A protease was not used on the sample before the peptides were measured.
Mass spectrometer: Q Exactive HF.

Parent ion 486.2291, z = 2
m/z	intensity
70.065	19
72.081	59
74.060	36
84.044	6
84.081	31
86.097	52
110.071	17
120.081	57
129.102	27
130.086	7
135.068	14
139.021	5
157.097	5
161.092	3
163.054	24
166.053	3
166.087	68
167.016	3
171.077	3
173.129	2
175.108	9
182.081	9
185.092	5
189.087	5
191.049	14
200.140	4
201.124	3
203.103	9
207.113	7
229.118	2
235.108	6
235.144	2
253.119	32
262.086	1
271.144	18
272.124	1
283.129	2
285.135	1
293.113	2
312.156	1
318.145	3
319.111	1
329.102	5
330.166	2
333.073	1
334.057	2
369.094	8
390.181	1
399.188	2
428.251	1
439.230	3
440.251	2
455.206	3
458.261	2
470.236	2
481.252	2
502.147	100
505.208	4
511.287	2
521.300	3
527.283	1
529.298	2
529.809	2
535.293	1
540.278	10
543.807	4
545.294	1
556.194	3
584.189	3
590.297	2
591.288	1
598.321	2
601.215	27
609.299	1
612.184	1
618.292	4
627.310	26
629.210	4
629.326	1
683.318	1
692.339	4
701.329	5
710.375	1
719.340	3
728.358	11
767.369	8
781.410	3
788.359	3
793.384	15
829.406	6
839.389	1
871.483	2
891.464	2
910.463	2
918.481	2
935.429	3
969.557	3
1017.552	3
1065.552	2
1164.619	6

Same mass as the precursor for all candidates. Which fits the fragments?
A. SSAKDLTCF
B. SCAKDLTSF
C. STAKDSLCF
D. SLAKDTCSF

Choice B (SCAKDLTSF). Matches among the b and y ions: 1 for A, 10 for B, 2 for C and 4 for D.

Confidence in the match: confident, 99%
Assignments: {"166.087": "y(1)", "120.081": "imm(F)", "86.097": "imm(L/I)", "74.060": "imm(T)", "253.119": "y(2)", "84.081": "imm(K-NH3)", "163.054": "a(2)", "191.049": "b(2)", "235.108": "y(2)-H2O", "701.329": "b(7)-H2O", "505.208": "b(5)", "618.292": "b(6)", "719.340": "b(7)", "781.410": "y(7)", "788.359": "b(8)-H2O", "590.297": "a(6)", "330.166": "internal DLT", "458.261": "internal KDLT", "312.156": "internal DLT-H2O", "428.251": "internal AKDL", "390.181": "b(4)", "262.086": "b(3)", "710.375": "y(6)"}